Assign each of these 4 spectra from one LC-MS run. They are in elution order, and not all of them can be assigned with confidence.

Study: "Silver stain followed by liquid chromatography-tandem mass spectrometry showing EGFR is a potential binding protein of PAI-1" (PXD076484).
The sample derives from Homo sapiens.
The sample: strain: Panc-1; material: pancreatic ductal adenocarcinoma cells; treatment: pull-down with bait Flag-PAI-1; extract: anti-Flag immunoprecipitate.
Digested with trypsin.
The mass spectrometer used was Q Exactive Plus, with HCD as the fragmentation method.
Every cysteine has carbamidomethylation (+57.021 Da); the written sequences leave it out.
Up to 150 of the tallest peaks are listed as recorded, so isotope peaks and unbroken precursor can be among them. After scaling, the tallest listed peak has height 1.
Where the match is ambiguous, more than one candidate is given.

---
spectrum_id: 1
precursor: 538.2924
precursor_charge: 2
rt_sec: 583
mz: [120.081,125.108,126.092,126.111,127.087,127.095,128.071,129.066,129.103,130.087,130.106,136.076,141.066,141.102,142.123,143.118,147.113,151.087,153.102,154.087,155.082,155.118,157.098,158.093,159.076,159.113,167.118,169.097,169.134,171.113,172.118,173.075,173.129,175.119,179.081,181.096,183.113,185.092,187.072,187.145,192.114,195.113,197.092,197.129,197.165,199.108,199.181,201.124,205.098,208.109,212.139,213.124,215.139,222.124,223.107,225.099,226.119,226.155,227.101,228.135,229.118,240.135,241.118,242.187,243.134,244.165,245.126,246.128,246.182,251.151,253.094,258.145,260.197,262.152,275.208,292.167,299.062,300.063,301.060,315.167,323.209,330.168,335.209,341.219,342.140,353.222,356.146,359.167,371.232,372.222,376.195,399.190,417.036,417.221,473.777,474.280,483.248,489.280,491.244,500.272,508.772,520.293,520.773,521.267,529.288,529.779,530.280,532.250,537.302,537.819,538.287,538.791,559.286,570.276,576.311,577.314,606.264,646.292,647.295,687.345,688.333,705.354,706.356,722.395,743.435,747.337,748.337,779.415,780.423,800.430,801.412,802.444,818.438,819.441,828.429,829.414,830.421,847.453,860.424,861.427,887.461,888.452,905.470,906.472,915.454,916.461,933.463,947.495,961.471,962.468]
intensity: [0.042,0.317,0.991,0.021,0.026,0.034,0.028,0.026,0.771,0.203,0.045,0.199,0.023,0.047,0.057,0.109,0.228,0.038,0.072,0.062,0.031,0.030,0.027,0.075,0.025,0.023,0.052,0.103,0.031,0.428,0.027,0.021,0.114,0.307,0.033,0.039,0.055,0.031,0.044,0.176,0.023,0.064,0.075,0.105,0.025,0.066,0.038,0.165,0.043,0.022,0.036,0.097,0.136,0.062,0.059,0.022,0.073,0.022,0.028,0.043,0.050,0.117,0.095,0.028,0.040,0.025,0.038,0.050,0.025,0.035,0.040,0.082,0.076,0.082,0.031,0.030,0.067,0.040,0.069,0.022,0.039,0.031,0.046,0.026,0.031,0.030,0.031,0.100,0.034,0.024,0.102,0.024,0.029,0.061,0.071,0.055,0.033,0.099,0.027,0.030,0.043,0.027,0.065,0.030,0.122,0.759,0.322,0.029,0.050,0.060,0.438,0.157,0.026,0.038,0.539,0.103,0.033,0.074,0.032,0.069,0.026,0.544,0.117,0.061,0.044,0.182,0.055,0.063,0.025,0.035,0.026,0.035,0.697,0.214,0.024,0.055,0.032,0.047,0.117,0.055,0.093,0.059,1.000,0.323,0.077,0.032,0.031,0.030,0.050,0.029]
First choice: [Acetyl]-KSLESINSR
Est. probability: 90%
Chemical formula: C44H78N14O17 | Precursor error: +3.1 ppm
Explained peaks: 143.118 -> a1; 158.093 -> y1-NH3; 171.113 -> b1; 172.118 -> b1 13C; 173.129 -> internal SL-CO; 175.119 -> y1; 183.113 -> internal SL-H2O; 201.124 -> internal SL; 215.139 -> internal LE-CO; 228.135 -> internal IN; 240.135 -> b2-H2O; 241.118 -> b2-NH3; 243.134 -> internal LE; 245.126 -> y2-NH3; 258.145 -> b2; 262.152 -> y2; 315.167 -> internal SIN; 330.168 -> internal SLE; 353.222 -> b3-H2O; 359.167 -> y3-NH3; 371.232 -> b3; 376.195 -> y3; 483.248 -> b4-NH3; 489.280 -> y4; 500.272 -> b4; 529.288 -> precursor-H2O 2+; 529.779 -> precursor-NH3 2+; 530.280 -> precursor-NH3 2+ 13C; 538.287 -> precursor 2+; 538.791 -> precursor 2+ 13C; 559.286 -> y5-NH3; 570.276 -> b5-NH3; 576.311 -> y5; 577.314 -> y5 13C; 687.345 -> y6-H2O; 688.333 -> y6-NH3; 705.354 -> y6; 706.356 -> y6 13C; 800.430 -> y7-H2O; 801.412 -> y7-NH3; 818.438 -> y7; 819.441 -> y7 13C; 887.461 -> y8-H2O; 888.452 -> y8-NH3; 905.470 -> y8; 906.472 -> y8 13C

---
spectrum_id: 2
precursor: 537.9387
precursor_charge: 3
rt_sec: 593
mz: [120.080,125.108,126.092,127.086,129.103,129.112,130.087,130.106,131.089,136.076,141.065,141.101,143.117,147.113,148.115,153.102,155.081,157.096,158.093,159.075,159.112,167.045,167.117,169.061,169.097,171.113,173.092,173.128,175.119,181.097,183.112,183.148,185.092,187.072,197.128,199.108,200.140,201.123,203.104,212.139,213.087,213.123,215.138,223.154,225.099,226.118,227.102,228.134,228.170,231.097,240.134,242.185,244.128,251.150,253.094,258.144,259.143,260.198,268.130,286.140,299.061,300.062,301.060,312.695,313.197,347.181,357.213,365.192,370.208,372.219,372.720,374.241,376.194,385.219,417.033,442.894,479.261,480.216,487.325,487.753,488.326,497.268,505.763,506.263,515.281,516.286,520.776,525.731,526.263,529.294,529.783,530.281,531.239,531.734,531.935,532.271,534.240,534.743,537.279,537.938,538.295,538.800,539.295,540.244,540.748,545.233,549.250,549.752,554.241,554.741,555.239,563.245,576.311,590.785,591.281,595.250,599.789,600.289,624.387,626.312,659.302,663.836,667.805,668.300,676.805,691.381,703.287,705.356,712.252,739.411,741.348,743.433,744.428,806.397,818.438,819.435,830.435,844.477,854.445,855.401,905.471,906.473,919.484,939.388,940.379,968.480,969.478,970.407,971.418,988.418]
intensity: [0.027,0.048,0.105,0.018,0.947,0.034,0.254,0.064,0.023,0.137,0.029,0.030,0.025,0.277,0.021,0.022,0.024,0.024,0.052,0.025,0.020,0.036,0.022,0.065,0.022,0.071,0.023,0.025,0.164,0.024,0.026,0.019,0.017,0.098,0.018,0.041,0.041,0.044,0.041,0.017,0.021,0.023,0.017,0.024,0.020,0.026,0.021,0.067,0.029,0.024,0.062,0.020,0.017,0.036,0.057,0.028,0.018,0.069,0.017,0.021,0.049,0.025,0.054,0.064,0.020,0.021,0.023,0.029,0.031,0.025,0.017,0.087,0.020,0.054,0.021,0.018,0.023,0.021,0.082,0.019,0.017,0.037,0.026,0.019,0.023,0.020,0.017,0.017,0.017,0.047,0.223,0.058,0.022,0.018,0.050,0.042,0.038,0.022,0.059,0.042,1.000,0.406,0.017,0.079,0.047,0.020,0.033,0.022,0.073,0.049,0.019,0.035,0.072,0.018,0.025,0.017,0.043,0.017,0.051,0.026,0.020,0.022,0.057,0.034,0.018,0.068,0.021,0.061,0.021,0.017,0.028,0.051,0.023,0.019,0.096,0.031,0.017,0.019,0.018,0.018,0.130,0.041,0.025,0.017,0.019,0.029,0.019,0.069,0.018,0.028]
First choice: EGVKTENN[Deamidated]DHINLK
Est. probability: 50%
Other candidates: EGVKTEN[Deamidated]NDHINLK [50%]
The fragments leave the site open.
Explained peaks under the best match: 129.103 -> y1-H2O; 130.087 -> y1-NH3; 130.106 -> y1-H2O 13C; 131.089 -> y1-NH3 13C; 147.113 -> y1; 148.115 -> y1 13C; 159.075 -> a2; 169.061 -> b2-H2O; 187.072 -> b2; 199.108 -> b4-NH3 2+; 242.185 -> y2-H2O; 258.144 -> b5 2+; 260.198 -> y2; 268.130 -> b3-H2O; 286.140 -> b3; 312.695 -> y5 2+; 313.197 -> y5 2+ 13C; 357.213 -> y3-NH3; 365.192 -> internal HIN; 370.208 -> y6 2+; 374.241 -> y3; 442.894 -> y11 3+; 487.325 -> y4; 488.326 -> y4 13C; 497.268 -> b5-H2O; 515.281 -> b5; 531.935 -> precursor-H2O 3+; 532.271 -> precursor-H2O 3+ 13C; 537.938 -> precursor 3+; 554.241 -> b10-H2O 2+; 554.741 -> b10-H2O 2+ 13C; 555.239 -> b10-H2O 2+ 13C2; 563.245 -> b10 2+; 590.785 -> y10-H2O 2+; 591.281 -> y10-NH3 2+; 599.789 -> y10 2+; 600.289 -> y10 2+ 13C; 624.387 -> y5; 626.312 -> b6-H2O; 663.836 -> y11 2+; 667.805 -> b12-H2O 2+; 676.805 -> b12 2+; 739.411 -> y6; 741.348 -> b7-NH3; 806.397 -> precursor 2+; 854.445 -> y7; 968.480 -> y8; 969.478 -> y8 13C; 970.407 -> b9-H2O; 971.418 -> b9-H2O 13C; 988.418 -> b9

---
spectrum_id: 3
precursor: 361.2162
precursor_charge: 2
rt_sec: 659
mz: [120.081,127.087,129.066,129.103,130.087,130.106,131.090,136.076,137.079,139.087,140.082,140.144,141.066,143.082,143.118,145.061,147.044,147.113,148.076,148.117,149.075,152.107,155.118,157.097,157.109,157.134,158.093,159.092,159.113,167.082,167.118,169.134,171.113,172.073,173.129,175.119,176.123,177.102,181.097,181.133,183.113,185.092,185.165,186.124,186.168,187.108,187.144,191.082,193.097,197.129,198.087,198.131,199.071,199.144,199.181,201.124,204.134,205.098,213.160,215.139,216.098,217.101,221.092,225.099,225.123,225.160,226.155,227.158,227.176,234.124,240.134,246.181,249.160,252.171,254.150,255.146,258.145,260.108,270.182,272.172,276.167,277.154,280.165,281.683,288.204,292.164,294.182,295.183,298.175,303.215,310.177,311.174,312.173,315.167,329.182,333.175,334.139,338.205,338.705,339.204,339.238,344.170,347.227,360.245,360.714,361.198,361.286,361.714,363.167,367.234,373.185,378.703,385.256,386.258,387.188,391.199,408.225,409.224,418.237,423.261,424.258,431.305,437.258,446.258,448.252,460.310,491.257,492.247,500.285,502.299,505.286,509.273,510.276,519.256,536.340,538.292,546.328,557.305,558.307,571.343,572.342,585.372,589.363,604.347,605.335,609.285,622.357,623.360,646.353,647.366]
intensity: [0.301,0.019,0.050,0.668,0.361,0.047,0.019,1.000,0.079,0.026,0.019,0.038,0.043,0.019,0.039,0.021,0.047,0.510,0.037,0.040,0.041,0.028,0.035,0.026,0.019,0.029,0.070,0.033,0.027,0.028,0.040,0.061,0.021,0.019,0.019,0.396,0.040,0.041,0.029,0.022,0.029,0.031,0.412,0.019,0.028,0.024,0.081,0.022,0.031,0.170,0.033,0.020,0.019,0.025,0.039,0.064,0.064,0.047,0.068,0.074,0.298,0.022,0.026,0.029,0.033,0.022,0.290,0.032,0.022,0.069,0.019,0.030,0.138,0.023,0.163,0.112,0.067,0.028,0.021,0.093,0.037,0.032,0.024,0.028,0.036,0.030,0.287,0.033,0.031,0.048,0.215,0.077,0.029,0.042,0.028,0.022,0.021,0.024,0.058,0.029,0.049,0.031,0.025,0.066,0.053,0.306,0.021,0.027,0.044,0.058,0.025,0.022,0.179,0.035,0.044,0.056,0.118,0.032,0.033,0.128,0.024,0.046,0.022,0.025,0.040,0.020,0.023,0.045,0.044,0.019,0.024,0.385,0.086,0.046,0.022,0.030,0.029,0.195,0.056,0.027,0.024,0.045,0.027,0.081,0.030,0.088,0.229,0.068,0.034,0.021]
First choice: not identified

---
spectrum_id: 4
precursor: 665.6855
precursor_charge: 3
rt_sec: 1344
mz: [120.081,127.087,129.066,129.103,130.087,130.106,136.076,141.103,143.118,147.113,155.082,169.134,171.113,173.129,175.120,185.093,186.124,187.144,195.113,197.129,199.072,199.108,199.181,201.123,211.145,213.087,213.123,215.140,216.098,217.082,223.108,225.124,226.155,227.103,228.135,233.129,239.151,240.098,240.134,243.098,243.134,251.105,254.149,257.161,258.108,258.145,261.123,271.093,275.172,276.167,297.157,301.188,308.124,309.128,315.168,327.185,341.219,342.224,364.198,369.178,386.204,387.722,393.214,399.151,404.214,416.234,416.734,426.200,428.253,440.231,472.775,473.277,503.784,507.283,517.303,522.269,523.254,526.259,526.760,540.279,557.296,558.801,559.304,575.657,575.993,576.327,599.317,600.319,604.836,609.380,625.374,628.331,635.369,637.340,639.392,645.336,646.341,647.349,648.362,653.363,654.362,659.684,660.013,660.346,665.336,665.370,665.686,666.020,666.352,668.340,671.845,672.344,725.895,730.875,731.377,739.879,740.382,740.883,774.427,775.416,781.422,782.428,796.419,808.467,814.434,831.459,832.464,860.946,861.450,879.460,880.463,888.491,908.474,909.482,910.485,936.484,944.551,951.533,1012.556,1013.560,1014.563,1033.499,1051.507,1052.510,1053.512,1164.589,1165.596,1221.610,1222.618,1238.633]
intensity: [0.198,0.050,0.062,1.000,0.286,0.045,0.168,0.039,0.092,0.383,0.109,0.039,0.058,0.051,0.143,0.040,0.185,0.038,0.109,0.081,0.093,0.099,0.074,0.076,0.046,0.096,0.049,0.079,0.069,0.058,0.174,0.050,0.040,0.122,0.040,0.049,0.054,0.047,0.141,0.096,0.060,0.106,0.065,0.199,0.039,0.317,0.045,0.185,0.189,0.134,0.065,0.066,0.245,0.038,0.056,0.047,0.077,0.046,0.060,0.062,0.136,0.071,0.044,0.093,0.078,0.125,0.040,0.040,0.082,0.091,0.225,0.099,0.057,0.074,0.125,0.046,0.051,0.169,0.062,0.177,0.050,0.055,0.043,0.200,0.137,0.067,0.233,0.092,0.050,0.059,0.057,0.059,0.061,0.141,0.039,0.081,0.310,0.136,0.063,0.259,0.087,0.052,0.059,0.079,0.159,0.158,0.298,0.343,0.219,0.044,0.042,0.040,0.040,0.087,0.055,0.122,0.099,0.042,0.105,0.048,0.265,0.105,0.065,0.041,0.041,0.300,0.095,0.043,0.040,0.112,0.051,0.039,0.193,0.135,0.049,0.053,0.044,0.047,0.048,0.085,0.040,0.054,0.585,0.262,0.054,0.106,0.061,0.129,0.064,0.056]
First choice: [Delta:H(2)C(2)]-EDLRLPEGDLGKEIEQK
Est. probability: 90%
Precursor error: +1.3 ppm
Explained peaks: 129.103 -> y1-H2O; 130.087 -> y1-NH3; 130.106 -> y1-H2O 13C; 143.118 -> internal LG-CO; 147.113 -> y1; 171.113 -> internal LG; 186.124 -> internal GK; 199.108 -> internal PE-CO; 211.145 -> internal LP; 215.140 -> internal EI-CO; 225.124 -> internal EI-H2O; 227.103 -> internal PE; 240.098 -> internal EQ-H2O; 243.098 -> a2; 243.134 -> internal EI; 257.161 -> y2-H2O; 258.108 -> internal EQ; 258.145 -> y2-NH3; 271.093 -> b2; 275.172 -> y2; 297.157 -> internal GKE-H2O; 315.168 -> internal GKE; 327.185 -> b5 2+; 386.204 -> y3-H2O; 387.722 -> y6 2+; 399.151 -> internal PEGD; 404.214 -> y3; 416.234 -> y7 2+; 416.734 -> y7 2+ 13C; 428.253 -> internal LGKE; 440.231 -> b7 2+; 472.775 -> y8 2+; 473.277 -> y8 2+ 13C; 517.303 -> y4; 522.269 -> b4-H2O; 523.254 -> b4-NH3; 526.259 -> b9 2+; 526.760 -> b9 2+ 13C; 540.279 -> b4; 558.801 -> y10 2+; 559.304 -> y10 2+ 13C; 575.657 -> y15 3+; 575.993 -> y15 3+ 13C; 576.327 -> y15 3+ 13C2; 628.331 -> y5-H2O; 646.341 -> y5; 647.349 -> y5 13C; 653.363 -> b5; 654.362 -> b5 13C; 659.684 -> precursor-H2O 3+; 660.013 -> precursor-H2O 3+ 13C; 660.346 -> precursor-H2O 3+ 13C2; 665.686 -> precursor 3+; 666.020 -> precursor 3+ 13C; 666.352 -> precursor 3+ 13C2; 671.845 -> y12 2+; 672.344 -> y12 2+ 13C; 730.875 -> b13-H2O 2+; 731.377 -> b13-H2O 2+ 13C; 739.879 -> b13 2+; 740.382 -> b13 2+ 13C; 740.883 -> b13 2+ 13C2; 796.419 -> b14 2+; 814.434 -> y7-NH3; 831.459 -> y7; 832.464 -> y7 13C; 860.946 -> b15 2+; 861.450 -> b15 2+ 13C; 879.460 -> b7; 880.463 -> b7 13C; 936.484 -> b8; 944.551 -> y8; 1033.499 -> b9-H2O; 1051.507 -> b9; 1052.510 -> b9 13C; 1053.512 -> b9 13C2; 1164.589 -> b10; 1165.596 -> b10 13C; 1221.610 -> b11; 1222.618 -> b11 13C